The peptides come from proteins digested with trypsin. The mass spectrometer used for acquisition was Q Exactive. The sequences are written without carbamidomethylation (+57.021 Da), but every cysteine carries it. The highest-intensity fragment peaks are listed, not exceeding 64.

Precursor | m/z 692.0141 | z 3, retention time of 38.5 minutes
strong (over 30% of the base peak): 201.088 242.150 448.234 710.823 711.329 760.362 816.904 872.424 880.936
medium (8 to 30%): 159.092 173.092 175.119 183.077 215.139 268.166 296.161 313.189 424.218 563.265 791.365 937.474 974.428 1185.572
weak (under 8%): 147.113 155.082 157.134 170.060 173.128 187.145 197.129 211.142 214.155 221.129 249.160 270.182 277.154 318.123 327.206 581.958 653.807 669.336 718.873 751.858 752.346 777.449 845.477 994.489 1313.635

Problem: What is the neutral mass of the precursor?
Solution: Computed: 2073.020 Da. Method: (m/z − 1.00728) × 3.

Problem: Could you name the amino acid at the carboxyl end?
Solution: Residue: arginine (R).

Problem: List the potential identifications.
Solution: EAIQLVNTREEVEDLCR
Probability correct: 99%

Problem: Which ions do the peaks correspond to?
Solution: a_2+ at 173.092 | y_1+ at 175.119 | b_2-H2O+ at 183.077 | b_2+ at 201.088 | internal-IQ-CO at 214.155 | internal-IQ at 242.150 | b_3-H2O+ at 296.161 | internal-AIQ at 313.189 | y_2-NH3+ at 318.123 | internal-LVN at 327.206 | b_4-H2O+ at 424.218 | y_3+ at 448.234 | y_4+ at 563.265 | y_10++ at 653.807 | y_11++ at 710.823 | y_11++ isotope at 711.329 | y_12-NH3++ at 751.858 | y_12++ at 760.362 | y_6+ at 791.365 | y_13++ at 816.904 | y_14-NH3++ at 872.424 | y_14++ at 880.936 | y_15++ at 937.474

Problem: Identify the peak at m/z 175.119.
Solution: The annotation at m/z 175.119 is y_1+, which stands for the last residue (R), charge 1+.

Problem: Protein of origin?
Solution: Delta-1-pyrroline-5-carboxylate synthase (Aldh18a1, Q9Z110), residues 531 to 547.

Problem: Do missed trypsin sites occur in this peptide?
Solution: It contains 1, located after R9.